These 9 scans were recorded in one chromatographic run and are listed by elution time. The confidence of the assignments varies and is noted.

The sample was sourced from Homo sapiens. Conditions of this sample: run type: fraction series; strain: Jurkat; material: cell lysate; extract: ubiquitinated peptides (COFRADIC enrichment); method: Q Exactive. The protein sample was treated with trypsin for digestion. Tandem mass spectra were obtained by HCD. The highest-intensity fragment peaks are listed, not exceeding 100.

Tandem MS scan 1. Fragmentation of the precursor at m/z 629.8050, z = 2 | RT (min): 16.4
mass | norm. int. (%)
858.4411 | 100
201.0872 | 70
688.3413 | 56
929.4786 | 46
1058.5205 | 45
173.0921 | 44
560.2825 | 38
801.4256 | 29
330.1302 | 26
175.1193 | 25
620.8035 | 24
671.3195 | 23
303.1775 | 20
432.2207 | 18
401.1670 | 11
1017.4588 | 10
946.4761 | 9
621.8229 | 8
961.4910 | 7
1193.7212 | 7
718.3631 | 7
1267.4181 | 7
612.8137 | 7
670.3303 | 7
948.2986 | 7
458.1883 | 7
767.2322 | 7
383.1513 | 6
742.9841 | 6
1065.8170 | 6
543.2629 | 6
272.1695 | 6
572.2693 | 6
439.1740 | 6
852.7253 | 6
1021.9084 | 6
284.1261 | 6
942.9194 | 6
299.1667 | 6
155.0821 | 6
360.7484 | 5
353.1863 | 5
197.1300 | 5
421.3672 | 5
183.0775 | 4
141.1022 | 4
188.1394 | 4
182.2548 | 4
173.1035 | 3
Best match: AQ[+0.9840]EAGLQQEQR
Chance of being right: 99%
Other possibilities: nothing close
Explained intensity: 73%
Backbone bonds with an ion: 9 of 10
Fragment assignments:
173.0921  a2
175.1193  y1
183.0775  b2-18
201.0872  b2
303.1775  y2
330.1302  b3
401.1670  b4
432.2207  y3
458.1883  b5
560.2825  y4
620.8035  precursor-18^2
670.3303  y5-18
688.3413  y5
801.4256  y6
858.4411  y7
929.4786  y8
1058.5205  y9

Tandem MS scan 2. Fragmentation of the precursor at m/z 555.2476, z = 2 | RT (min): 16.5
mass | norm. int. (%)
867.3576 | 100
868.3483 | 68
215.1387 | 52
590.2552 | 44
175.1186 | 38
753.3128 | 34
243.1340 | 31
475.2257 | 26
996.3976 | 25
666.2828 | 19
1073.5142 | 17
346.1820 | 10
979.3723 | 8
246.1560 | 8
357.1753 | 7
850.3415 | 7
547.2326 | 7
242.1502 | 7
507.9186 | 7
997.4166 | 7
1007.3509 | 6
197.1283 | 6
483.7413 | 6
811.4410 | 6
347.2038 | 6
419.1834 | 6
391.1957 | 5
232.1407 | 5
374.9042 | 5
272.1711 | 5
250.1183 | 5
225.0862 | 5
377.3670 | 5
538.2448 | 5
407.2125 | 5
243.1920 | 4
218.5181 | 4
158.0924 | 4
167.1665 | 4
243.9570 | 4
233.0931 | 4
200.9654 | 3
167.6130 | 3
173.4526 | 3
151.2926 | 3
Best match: LQ[+0.9840]NYDENGR
Chance of being right: 90%
Other possibilities: LQN[+0.9840]YDENGR (5%)
Positional isomers that this scan does not fully resolve.
Explained intensity: 61%
Backbone bonds with an ion: 8 of 8
Fragment assignments (best match):
158.0924  y1-17
175.1186  y1
215.1387  a2
232.1407  y2
243.1340  b2
346.1820  y3
357.1753  b3
475.2257  y4
590.2552  y5
753.3128  y6
850.3415  y7-17
867.3576  y7
979.3723  y8-17
996.3976  y8

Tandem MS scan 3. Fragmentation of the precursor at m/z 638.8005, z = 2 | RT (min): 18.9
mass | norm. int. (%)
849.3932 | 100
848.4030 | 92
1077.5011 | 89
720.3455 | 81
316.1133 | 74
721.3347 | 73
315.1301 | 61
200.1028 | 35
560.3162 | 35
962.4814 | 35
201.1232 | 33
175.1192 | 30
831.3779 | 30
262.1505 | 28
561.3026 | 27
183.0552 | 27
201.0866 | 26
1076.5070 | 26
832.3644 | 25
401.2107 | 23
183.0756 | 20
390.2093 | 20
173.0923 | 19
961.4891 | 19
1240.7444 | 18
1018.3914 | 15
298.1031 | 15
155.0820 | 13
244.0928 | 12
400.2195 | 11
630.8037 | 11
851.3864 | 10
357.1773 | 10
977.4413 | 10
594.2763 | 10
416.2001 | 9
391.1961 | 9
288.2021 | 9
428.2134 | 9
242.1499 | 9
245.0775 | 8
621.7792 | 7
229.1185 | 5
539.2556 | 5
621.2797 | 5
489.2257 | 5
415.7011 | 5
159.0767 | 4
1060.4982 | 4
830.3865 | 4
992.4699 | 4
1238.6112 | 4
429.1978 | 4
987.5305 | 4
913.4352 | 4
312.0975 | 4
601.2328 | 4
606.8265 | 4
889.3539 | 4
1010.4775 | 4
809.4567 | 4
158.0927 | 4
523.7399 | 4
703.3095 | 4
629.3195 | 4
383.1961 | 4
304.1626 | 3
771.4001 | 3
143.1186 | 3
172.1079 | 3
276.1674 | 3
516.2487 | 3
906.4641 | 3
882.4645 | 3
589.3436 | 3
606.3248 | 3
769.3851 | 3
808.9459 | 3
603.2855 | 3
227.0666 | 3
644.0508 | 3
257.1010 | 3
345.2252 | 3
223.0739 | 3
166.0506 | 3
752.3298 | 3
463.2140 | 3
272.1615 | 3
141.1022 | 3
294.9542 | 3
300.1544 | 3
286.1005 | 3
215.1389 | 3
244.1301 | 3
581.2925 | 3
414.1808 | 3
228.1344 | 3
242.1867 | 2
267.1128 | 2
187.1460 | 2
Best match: AQDIQ[+0.9840]C[+57.0215]GLQSR
Chance of being right: 75%
Other possibilities: AQDIQC[+57.0215]GLQ[+0.9840]SR (15%); AQ[+0.9840]DIQC[+57.0215]GLQSR (5%)
Positional isomers that this scan does not fully resolve.
Fragment assignments (best match):
158.0927  y1-17
172.1079  a2
175.1192  y1
183.0756  b2-17
200.1028  b2
201.1232  DI-28 internal
229.1185  DI internal
242.1499  LQ internal
244.0928  QD internal
262.1505  y2
298.1031  b3-17
315.1301  b3
357.1773  QDI internal
390.2093  y3
400.2195  a4
428.2134  b4
539.2556  y9^2
560.3162  y5
594.2763  y10-18^2
603.2855  y10^2
720.3455  y6
831.3779  y7-18
832.3644  y7-17
849.3932  y7
962.4814  y8
1077.5011  y9

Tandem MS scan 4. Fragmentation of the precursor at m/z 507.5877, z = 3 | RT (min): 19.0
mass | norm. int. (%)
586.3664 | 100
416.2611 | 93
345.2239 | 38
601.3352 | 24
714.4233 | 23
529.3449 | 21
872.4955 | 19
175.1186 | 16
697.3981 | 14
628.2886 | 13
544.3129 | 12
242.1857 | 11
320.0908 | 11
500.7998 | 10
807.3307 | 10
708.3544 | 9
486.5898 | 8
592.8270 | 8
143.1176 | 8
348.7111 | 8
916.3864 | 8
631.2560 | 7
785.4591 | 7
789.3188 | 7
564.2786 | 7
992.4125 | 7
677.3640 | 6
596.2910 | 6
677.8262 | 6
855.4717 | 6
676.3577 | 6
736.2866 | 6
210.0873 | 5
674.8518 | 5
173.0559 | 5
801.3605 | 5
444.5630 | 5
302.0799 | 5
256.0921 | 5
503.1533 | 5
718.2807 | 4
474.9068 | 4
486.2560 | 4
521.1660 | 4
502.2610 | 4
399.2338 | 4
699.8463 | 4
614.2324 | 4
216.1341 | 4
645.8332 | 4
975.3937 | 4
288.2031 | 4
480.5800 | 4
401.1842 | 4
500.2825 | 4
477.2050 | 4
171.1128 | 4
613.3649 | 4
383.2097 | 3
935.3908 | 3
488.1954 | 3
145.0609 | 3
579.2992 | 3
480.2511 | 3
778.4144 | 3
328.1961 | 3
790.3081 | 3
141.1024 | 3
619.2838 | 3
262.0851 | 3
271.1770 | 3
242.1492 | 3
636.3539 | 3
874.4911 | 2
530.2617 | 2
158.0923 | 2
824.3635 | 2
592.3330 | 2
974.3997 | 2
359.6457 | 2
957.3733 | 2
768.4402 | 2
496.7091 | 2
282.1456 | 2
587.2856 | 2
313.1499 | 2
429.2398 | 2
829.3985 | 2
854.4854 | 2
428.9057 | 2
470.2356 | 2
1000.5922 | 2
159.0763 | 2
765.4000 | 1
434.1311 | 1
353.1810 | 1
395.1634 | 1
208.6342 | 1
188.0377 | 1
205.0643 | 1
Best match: DGM[+15.9949]NSKSAQGLAGLR
Chance of being right: 99%
Other possibilities: nothing close
Explained intensity: 75%
Backbone bonds with an ion: 13 of 14
Fragment assignments:
143.1176  GL-28 internal
145.0609  a2
158.0923  y1-17
159.0763  SA internal
171.1128  GL internal
173.0559  b2
175.1186  y1
205.0643  GM[+15.9949] internal
208.6342  y4^2
216.1341  SK internal
242.1492  GLA internal
256.0921  b3-64
262.0851  M[+15.9949]N internal
271.1770  y2-17
288.2031  y2
302.0799  b3-18
320.0908  b3
328.1961  y3-17
345.2239  y3
359.6457  b7-18^2
395.1634  b8-18^2
399.2338  y4-17
416.2611  y4
434.1311  b4
486.2560  precursor-64^3
488.1954  b10-17^2
496.7091  b10^2
500.7998  y10^2
503.1533  b5-18
521.1660  b5
529.3449  y5
544.3129  y11^2
586.3664  y6
592.3330  y12-18^2
592.8270  y12-17^2
601.3352  y12^2
631.2560  b6-18
674.8518  y13^2
697.3981  y7-17
714.4233  y7
718.2807  b7-18
736.2866  b7
768.4402  y8-17
785.4591  y8
789.3188  b8-18
790.3081  b8-17
807.3307  b8
854.4854  y9-18
855.4717  y9-17
872.4955  y9
935.3908  b9
974.3997  b10-18
975.3937  b10-17
992.4125  b10
1000.5922  y10

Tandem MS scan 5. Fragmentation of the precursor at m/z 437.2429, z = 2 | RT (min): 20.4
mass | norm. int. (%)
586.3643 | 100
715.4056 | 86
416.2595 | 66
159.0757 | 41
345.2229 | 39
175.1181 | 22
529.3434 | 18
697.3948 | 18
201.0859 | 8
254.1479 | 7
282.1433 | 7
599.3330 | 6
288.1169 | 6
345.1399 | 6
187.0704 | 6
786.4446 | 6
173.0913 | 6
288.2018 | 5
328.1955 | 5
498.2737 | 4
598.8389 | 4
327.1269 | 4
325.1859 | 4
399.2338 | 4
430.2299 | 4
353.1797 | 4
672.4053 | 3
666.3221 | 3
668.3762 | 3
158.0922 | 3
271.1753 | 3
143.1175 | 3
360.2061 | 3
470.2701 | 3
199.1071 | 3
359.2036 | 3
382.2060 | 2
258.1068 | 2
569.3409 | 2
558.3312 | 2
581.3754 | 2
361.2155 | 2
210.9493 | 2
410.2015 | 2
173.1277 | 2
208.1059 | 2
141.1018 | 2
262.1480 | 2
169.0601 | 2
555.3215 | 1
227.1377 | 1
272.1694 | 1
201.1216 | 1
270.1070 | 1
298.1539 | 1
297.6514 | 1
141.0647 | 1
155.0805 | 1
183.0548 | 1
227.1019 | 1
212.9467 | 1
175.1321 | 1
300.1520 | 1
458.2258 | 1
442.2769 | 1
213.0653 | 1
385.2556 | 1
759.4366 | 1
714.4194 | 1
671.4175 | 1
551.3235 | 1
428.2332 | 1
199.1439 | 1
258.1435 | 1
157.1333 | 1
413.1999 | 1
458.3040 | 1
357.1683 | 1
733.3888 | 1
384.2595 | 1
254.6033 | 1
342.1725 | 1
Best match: SAQ[+0.9840]GLAGLR
Chance of being right: 99%
Other possibilities: nothing close
Explained intensity: 78%
Backbone bonds with an ion: 8 of 8
Fragment assignments:
141.0647  b2-18
158.0922  y1-17
159.0757  b2
173.0913  AQ[+0.9840]-28 internal
175.1181  y1
187.0704  Q[+0.9840]G internal
201.0859  AQ[+0.9840] internal
258.1068  AQ[+0.9840]G internal
270.1070  b3-18
271.1753  y2-17
288.1169  b3
288.2018  y2
300.1520  Q[+0.9840]GL internal
327.1269  b4-18
328.1955  y3-17
345.1399  b4
345.2229  y3
399.2338  y4-17
416.2595  y4
428.2332  precursor-18^2
430.2299  a5
458.2258  b5
529.3434  y5
569.3409  y6-17
586.3643  y6
715.4056  y7
786.4446  y8

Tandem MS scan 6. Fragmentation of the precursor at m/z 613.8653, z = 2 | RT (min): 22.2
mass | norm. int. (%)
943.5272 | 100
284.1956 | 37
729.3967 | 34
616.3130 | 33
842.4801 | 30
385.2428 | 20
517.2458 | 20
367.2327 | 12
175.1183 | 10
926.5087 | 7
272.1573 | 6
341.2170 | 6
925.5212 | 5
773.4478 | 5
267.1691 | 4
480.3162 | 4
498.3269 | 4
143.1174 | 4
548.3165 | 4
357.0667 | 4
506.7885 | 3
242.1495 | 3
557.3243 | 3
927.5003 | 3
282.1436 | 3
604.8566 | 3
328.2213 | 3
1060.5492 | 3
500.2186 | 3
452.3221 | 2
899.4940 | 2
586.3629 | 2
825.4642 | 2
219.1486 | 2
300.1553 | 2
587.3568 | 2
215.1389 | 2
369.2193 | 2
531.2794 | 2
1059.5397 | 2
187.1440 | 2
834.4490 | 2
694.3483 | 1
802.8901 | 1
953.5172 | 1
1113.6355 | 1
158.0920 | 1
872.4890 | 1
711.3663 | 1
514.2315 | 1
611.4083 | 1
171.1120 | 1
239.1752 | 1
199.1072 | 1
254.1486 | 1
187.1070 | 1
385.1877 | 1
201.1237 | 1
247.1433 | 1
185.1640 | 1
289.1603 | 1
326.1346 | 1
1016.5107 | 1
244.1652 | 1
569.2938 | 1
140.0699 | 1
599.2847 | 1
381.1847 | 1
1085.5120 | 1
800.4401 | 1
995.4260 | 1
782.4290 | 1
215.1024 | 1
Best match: [+42.0106]-LKTLLVNNNR
Chance of being right: 65%
Other possibilities: LK[+42.0106]TLLVNNNR (35%)
Positional isomers that this scan does not fully resolve.
Fragment assignments (best match):
158.0920  y1-17
175.1183  y1
187.1440  TL-28 internal
215.1389  TL internal
267.1691  b2-17
284.1956  b2
289.1603  y2
328.2213  TLL internal
367.2327  b3-18
385.2428  b3
480.3162  b4-18
498.3269  b4
500.2186  y4-17
517.2458  y4
599.2847  y5-17
604.8566  precursor-18^2
611.4083  b5
616.3130  y5
729.3967  y6
842.4801  y7
925.5212  y8-18
926.5087  y8-17
943.5272  y8

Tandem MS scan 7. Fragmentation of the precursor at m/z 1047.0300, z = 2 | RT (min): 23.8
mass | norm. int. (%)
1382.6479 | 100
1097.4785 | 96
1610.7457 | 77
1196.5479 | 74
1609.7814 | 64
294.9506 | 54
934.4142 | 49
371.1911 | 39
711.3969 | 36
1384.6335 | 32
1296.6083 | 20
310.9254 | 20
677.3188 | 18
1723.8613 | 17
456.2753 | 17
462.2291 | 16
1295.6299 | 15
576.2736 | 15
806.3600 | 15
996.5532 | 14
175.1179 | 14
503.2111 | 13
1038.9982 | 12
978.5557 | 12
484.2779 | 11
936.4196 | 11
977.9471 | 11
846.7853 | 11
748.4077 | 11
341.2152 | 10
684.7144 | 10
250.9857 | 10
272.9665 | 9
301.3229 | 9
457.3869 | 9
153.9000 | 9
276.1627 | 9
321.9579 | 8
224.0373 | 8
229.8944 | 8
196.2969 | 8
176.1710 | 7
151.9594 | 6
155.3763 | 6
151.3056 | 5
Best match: LGAELGK[+42.0106]SVVYQETNGETR
Chance of being right: 99%
Other possibilities: nothing close
Explained intensity: 59%
Backbone bonds with an ion: 13 of 18
Fragment assignments:
175.1179  y1
276.1627  y2
341.2152  LGK[+42.0106] internal
371.1911  b4
462.2291  y4
484.2779  b5
576.2736  y5
677.3188  y6
711.3969  b7
806.3600  y7
934.4142  y8
978.5557  b10-18
996.5532  b10
1097.4785  y9
1196.5479  y10
1295.6299  y11
1382.6479  y12
1609.7814  y14

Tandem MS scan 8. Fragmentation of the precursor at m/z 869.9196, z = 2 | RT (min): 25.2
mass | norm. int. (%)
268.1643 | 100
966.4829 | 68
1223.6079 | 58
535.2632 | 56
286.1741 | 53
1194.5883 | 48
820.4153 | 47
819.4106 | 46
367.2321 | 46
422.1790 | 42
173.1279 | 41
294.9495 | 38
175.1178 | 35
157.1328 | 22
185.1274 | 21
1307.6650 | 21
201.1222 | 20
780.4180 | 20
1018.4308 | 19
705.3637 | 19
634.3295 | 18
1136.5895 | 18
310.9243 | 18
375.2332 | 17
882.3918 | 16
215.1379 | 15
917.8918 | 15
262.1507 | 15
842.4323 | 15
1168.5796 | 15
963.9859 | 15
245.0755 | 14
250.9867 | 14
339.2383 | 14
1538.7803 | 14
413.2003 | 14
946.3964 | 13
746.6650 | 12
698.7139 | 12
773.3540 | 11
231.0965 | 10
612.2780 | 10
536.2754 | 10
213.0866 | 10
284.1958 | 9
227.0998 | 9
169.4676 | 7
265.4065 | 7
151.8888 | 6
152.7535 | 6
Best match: LGTDESK[+42.0106]FNAVLC[+57.0215]SR
Chance of being right: 85%
Other possibilities: [+42.0106]-LGTDESKFNAVLC[+57.0215]SR (5%)
Positional isomers that this scan does not fully resolve.
Explained intensity: 37%
Backbone bonds with an ion: 10 of 14
Fragment assignments (best match):
175.1178  y1
262.1507  y2
284.1958  AVL internal
422.1790  y3
535.2632  y4
634.3295  y5
705.3637  y6
773.3540  b7
819.4106  y7
820.4153  y7 iso1
966.4829  y8
1136.5895  y9
1223.6079  y10

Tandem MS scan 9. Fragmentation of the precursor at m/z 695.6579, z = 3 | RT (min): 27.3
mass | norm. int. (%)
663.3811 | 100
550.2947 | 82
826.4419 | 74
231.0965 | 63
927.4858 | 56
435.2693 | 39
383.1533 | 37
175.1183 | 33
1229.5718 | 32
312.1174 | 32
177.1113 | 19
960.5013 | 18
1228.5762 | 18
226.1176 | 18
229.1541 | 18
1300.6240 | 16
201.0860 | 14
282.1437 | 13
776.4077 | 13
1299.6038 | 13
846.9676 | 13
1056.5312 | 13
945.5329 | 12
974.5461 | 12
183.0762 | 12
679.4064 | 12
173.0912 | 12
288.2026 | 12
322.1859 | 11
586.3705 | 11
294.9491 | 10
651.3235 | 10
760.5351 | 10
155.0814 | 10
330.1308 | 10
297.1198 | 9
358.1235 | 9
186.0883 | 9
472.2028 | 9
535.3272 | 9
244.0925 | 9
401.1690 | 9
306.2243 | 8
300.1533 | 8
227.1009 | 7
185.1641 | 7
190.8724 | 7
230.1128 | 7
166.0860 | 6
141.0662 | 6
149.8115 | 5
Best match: EAEAAQGQAGDETYLDIFR with an M+1 precursor
Chance of being right: 90%
Other possibilities: nothing close
Explained intensity: 68%
Backbone bonds with an ion: 14 of 18
Fragment assignments:
173.0912  a2
175.1183  y1
183.0762  b2-18
186.0883  QG internal
201.0860  b2
231.0965  ET internal
244.0925  AGD internal
312.1174  b3-18
322.1859  y2
330.1308  b3
383.1533  b4-18
401.1690  b4
435.2693  y3
472.2028  b5
550.2947  y4
663.3811  y5
826.4419  y6
927.4858  y7
1056.5312  y8
1228.5762  y10
1229.5718  y10 iso1
1299.6038  y11